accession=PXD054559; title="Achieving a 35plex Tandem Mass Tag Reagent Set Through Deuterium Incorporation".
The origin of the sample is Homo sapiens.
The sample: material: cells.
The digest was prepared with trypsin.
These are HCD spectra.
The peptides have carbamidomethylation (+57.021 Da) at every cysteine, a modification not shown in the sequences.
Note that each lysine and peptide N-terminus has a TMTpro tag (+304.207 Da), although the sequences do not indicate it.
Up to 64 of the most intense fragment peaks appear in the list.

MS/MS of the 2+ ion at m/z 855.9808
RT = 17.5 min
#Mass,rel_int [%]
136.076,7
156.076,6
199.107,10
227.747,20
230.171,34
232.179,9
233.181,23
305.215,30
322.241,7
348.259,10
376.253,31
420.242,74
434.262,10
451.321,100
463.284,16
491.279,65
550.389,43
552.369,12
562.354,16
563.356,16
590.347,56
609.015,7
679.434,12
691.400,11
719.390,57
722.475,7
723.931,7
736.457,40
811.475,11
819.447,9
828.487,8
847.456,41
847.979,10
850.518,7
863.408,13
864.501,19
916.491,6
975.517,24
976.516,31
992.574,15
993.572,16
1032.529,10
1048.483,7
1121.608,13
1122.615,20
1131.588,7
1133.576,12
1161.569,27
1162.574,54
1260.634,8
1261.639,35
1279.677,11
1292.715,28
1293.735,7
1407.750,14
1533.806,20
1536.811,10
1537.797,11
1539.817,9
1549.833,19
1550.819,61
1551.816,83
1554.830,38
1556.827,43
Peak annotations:
ion	m/z
intact tag	305.215
b1	420.242
y1	451.321
a2	463.284
b2	491.279
y2	550.389
a3	562.354
b3	590.347
y3	679.434
a4	691.400
b4	719.390
y4	736.457
b5	847.456
y5	864.501
b6	975.517
y6	992.574
y6 isotope	993.572
b7	1032.529
y7	1121.608
a8	1133.576
b8	1161.569
b9	1260.634
Candidates, best first:
1. DAVEQQGEVK (confident, 99%)
Modified residues: only the fixed ones
Chemical formula: C61[13C]14H125N15[15N]4O25
Monoisotopic mass: 1709.9445 Da
Matched intensity: 47%
Bonds covered: 9 of 9
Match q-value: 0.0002
Taxon: Homo sapiens
Measured neutral mass: 1709.947 Da